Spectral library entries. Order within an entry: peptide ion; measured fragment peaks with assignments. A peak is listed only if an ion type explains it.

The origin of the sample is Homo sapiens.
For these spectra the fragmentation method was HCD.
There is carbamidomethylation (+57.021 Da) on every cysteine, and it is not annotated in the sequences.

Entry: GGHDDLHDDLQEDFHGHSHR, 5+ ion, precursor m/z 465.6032
101.072 : 16.35 = Q immonium, 102.056 : 11.84 = E immonium, 110.072 : 59.52 = H immonium, 120.081 : 23.77 = F immonium, 156.593 : 4.57 = y2++, 175.119 : 23.77 = y1+,
195.088 : 7.46 = internal-GH, 200.109 : 11.26 = y3++, 234.099 : 4.86 = b3-H2O+, 244.121 : 5.72 = y6+++, 251.150 : 4.19 = internal-LH, 252.109 : 7.65 = b3+,
253.094 : 2.83 = internal-HD, 257.140 : 2.95 = internal-FH-CO, 268.638 : 3.02 = y4++, 285.135 : 8.50 = internal-FH, 293.144 : 29.79 = y7+++, 297.149 : 12.70 = y5++,
312.178 : 8.34 = y2+, 331.488 : 3.87 = y8+++, 344.145 : 3.93 = internal-DDL, 356.673 : 7.51 = y6-H2O++, 365.678 : 41.75 = y6++, 366.657 : 8.12 = b7++,
367.137 : 5.89 = b4+, 368.120 : 9.91 = internal-HDD, 381.200 : 4.52 = y3-H2O+, 399.211 : 21.07 = y3+, 400.162 : 3.65 = internal-DFH, 424.171 : 8.02 = b8++,
439.213 : 24.96 = y7++, 462.200 : 15.59 = p-NH3^5, 462.398 : 17.44 = p-NH3^5 M+1, 462.599 : 8.97 = p-NH3^5 M+2, 462.800 : 4.19 = p-NH3^5 M+3, 472.680 : 4.54 = b9-H2O++,
481.205 : 15.41 = internal-HDDL, 481.684 : 100.00 = b9++, 482.164 : 28.88 = b5+, 487.722 : 6.80 = y8-H2O++, 496.726 : 36.99 = y8++, 536.270 : 8.97 = y4+,
538.226 : 38.77 = b10++, 552.243 : 31.76 = y9-H2O++, 561.248 : 40.67 = y9++, 593.291 : 35.55 = y5+, 595.249 : 10.98 = b6+, 602.256 : 19.65 = b11++,
616.272 : 4.43 = y10-H2O++, 616.764 : 32.67 = y10-NH3++, 625.277 : 3.97 = y10++, 625.779 : 4.11 = y10++ M+1, 658.265 : 5.74 = b12-NH3++, 666.777 : 3.63 = b12++,
715.778 : 12.23 = b13-NH3++, 724.291 : 5.35 = b13++, 724.791 : 5.47 = b13++ M+1, 730.352 : 6.93 = y6+, 732.306 : 4.03 = b7+, 962.362 : 5.38 = b9+,
1075.443 : 3.85 = b10+
Est. probability: 0.99

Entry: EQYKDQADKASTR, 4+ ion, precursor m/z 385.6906
136.076 : 68.85 = Y immonium, 158.092 : 4.31 = y1-NH3+, 175.119 : 22.46 = y1+, 217.621 : 2.62 = y4++, 240.098 : 17.86 = b2-H2O+, 244.093 : 13.36 = internal-DQ,
244.129 : 11.25 = internal-KD, 259.139 : 3.56 = y2-NH3+, 273.156 : 9.47 = y5-NH3++, 276.167 : 13.32 = y2+, 281.669 : 17.81 = y5++, 292.166 : 7.17 = internal-YK,
315.130 : 7.20 = internal-DQA, 330.177 : 2.98 = y6-H2O++, 330.669 : 2.83 = y6-NH3++, 339.182 : 12.26 = y6++, 345.188 : 2.95 = y3-H2O+, 346.172 : 3.01 = y3-NH3+,
363.198 : 70.24 = y3+, 365.696 : 4.91 = y7-H2O++, 373.863 : 3.33 = y10+++, 374.701 : 17.45 = y7++, 416.224 : 5.86 = y4-H2O+, 417.209 : 3.64 = y4-NH3+,
428.221 : 3.68 = y11+++, 428.551 : 4.25 = y11+++ M+1, 429.725 : 12.14 = y8-H2O++, 430.216 : 25.86 = y8-NH3++, 434.235 : 100.00 = y4+, 438.732 : 3.88 = y8++,
487.241 : 3.78 = y9-H2O++, 487.730 : 3.76 = y9-NH3++, 496.243 : 30.47 = y9++, 535.250 : 3.71 = internal-QYKD, 551.286 : 5.14 = y10-H2O++, 560.291 : 18.59 = y10++,
562.330 : 28.43 = y5+, 646.282 : 9.27 = b5-H2O+, 677.357 : 15.63 = y6+, 748.395 : 13.67 = y7+, 859.429 : 4.25 = y8-NH3+, 991.479 : 5.46 = y9+
Est. probability: 0.99

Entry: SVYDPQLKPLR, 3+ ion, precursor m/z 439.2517
136.076 : 14.09 = Y immonium, 159.113 : 76.81 = a2+, 175.119 : 7.57 = y1+, 187.108 : 9.20 = b2+, 198.124 : 3.32 = internal-PQ-CO, 226.119 : 20.32 = internal-PQ,
242.187 : 1.13 = internal-LK, 251.102 : 5.54 = internal-YD-CO, 279.097 : 4.29 = internal-YD, 288.203 : 1.30 = y2+, 339.203 : 6.35 = internal-PQL, 341.146 : 1.36 = internal-DPQ,
368.229 : 2.28 = y3-NH3+, 369.239 : 6.29 = y6-NH3++, 377.750 : 3.69 = y6++, 385.256 : 19.14 = y3+, 417.764 : 3.20 = y7-NH3++, 426.277 : 100.00 = y7++,
454.230 : 1.07 = internal-DPQL, 467.300 : 1.91 = internal-PQLK, 483.790 : 7.37 = y8++, 513.351 : 18.55 = y4+, 565.322 : 10.62 = y9++, 626.435 : 34.25 = y5+,
677.430 : 1.21 = internal-PQLKPL, 737.474 : 2.11 = y6-NH3+, 754.493 : 11.75 = y6+, 851.545 : 22.12 = y7+
Est. probability: 0.99

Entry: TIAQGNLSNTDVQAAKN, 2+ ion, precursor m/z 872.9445
101.071 : 7.23 = Q immonium, 186.088 : 5.26 = internal-QG, 187.143 : 100.00 = a2+, 200.102 : 24.93 = internal-AQ, 200.138 : 17.26 = internal-AK, 215.138 : 70.36 = b2+,
244.128 : 4.46 = y2-NH3+, 257.124 : 7.71 = internal-AQG, 261.155 : 35.52 = y2+, 286.175 : 25.66 = b3+, 300.128 : 6.88 = internal-QGN, 332.192 : 28.93 = y3+,
371.165 : 6.82 = internal-AQGN, 403.229 : 33.62 = y4+, 413.209 : 5.18 = internal-QGNL, 414.236 : 9.83 = b4+, 471.251 : 5.22 = b5+, 514.257 : 11.88 = y5-NH3+,
531.287 : 27.29 = y5+, 567.289 : 3.35 = b6-H2O+, 568.270 : 11.43 = b6-NH3+, 585.292 : 7.45 = b6+, 630.358 : 14.09 = y6+, 681.355 : 5.28 = b7-NH3+,
698.377 : 10.88 = b7+, 721.357 : 10.96 = y14-H2O++, 721.843 : 5.46 = y14-NH3++, 730.359 : 12.36 = y14++, 745.380 : 13.68 = y7+, 757.362 : 15.34 = y15-NH3++,
765.881 : 17.07 = y15++, 829.398 : 6.37 = y8-NH3+, 846.427 : 18.26 = y8+, 863.945 : 18.04 = p-H2O++, 943.444 : 3.80 = y9-NH3+, 960.471 : 30.96 = y9+,
1030.480 : 13.00 = y10-NH3+, 1047.502 : 98.29 = y10+, 1143.562 : 3.30 = y11-NH3+, 1160.584 : 36.30 = y11+, 1197.567 : 3.31 = b12-NH3+, 1257.610 : 5.67 = y12-NH3+,
1274.630 : 25.73 = y12+, 1313.651 : 4.21 = y13-H2O+, 1314.628 : 18.66 = y13-NH3+, 1331.648 : 99.02 = y13+, 1442.677 : 12.30 = y14-NH3+, 1459.701 : 17.02 = y14+,
1513.715 : 9.70 = y15-NH3+, 1530.746 : 40.41 = y15+
Est. probability: 0.99

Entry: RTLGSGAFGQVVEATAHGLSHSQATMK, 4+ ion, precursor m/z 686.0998
110.072 : 14.10 = H immonium, 120.081 : 58.98 = F immonium, 129.066 : 3.58 = internal-GA, 129.103 : 14.70 = y1-H2O+, 130.087 : 7.45 = y1-NH3+, 147.113 : 9.93 = y1+,
183.113 : 8.73 = internal-LS-H2O, 186.088 : 22.01 = internal-GQ, 187.144 : 2.62 = internal-TL-CO, 201.124 : 9.45 = internal-LS, 205.098 : 9.30 = internal-FG, 215.139 : 2.65 = internal-TL,
228.133 : 4.47 = internal-QV, 229.119 : 12.06 = internal-VE, 278.155 : 8.87 = y2+, 285.157 : 4.00 = internal-GQV, 333.157 : 7.83 = internal-FGQ, 371.244 : 6.14 = b3+,
379.202 : 8.30 = y3+, 395.714 : 4.40 = b8++, 424.228 : 8.99 = b9++, 450.237 : 7.59 = y4+, 488.257 : 3.53 = b10++, 530.268 : 3.34 = y10++,
537.788 : 9.58 = b11++, 572.318 : 28.47 = b6+, 578.299 : 3.41 = y5+, 598.790 : 13.39 = y11++, 615.361 : 25.83 = a7+, 634.317 : 10.72 = y12++,
643.353 : 100.00 = b7+, 665.328 : 13.65 = y6+, 711.342 : 6.33 = y14-H2O++, 720.356 : 21.34 = y14++, 762.430 : 17.93 = a8+, 775.873 : 9.30 = y15-H2O++,
784.881 : 19.75 = y15++, 790.421 : 32.18 = b8+, 802.387 : 8.84 = y7+, 825.411 : 9.09 = y16-H2O++, 834.412 : 26.88 = y16++, 847.443 : 13.13 = b9+,
883.946 : 11.38 = y17++, 889.421 : 14.38 = y8+, 939.470 : 3.06 = y18-NH3++, 947.505 : 11.66 = a10+, 975.501 : 53.91 = b10+, 1002.513 : 9.39 = y9+,
1042.504 : 3.95 = y10-NH3+, 1046.579 : 9.38 = a11+, 1059.521 : 28.32 = y10+, 1074.566 : 18.82 = b11+, 1196.576 : 10.34 = y11+
Est. probability: 0.99